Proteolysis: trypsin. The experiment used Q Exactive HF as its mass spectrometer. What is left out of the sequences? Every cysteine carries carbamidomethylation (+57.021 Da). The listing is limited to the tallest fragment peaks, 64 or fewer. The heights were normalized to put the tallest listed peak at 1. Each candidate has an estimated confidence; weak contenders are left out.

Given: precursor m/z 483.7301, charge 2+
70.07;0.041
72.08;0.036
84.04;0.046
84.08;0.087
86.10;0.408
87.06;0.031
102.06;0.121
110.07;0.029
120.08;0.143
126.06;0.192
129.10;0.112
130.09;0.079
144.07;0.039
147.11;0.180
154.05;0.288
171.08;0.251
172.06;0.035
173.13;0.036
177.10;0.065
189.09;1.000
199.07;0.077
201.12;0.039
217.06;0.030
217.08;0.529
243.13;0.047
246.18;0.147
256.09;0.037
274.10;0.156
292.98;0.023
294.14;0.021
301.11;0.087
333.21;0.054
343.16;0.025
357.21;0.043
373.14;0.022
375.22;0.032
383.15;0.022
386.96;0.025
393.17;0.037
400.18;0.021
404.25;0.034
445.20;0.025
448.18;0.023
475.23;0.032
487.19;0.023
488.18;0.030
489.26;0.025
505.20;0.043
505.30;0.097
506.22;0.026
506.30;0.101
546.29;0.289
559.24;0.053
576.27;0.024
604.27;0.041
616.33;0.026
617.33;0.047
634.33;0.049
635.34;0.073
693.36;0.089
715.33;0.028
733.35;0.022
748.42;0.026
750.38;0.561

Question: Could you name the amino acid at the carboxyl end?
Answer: Lysine, K.

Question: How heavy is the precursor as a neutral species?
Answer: With 1.00728 as the proton mass, (m/z − 1.00728) × 2 = 965.446 Da.

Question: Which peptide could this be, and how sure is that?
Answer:
#1 SEGFGNEVK | 99%

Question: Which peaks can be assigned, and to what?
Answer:
147.11: y1
246.18: y2
375.22: y3
489.26: y4
546.29: y5
750.38: y7
217.08: b2
274.10: b3
129.10: y1-H2O
130.09: y1-NH3
357.21: y3-H2O
733.35: y7-NH3
199.07: b2-H2O
256.09: b3-H2O
189.09: a2
301.11: int. GNE
343.16: int. NEV
400.18: int. GNEV
448.18: int. FGNE
72.08: imm V
84.04: imm E-H2O
84.08: imm K-NH3
87.06: imm N
102.06: imm E
120.08: imm F

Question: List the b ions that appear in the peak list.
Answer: b2 and b3.